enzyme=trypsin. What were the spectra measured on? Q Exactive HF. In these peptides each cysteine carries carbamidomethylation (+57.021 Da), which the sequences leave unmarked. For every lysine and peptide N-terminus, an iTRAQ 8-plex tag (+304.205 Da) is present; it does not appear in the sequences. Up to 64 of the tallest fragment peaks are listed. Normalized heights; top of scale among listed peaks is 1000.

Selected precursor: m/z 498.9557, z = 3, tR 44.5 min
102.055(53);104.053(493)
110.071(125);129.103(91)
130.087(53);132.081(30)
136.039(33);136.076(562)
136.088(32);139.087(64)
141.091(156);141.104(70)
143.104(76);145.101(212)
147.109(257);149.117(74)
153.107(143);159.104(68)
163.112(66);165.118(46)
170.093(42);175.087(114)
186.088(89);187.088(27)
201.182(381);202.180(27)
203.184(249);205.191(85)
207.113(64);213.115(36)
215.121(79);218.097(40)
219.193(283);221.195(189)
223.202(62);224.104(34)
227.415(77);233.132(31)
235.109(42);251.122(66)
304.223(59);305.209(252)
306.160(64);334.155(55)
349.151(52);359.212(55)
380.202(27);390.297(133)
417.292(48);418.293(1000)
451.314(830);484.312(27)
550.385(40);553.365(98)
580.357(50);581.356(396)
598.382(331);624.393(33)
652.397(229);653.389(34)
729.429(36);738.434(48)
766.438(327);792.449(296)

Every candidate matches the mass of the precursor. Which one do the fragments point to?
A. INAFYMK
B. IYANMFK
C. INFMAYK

The answer is IYANMFK, option B.

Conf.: 98%
Fragment annotation: 451.31: y1; 598.38: y2; 729.43: y3; 418.29: b1; 581.36: b2; 652.40: b3; 766.44: b4; 390.30: a1; 553.37: a2; 624.39: a3; 186.09: int. AN; 349.15: int. YAN; 104.05: Imm-M; 136.08: Imm-Y; 305.21: whole tag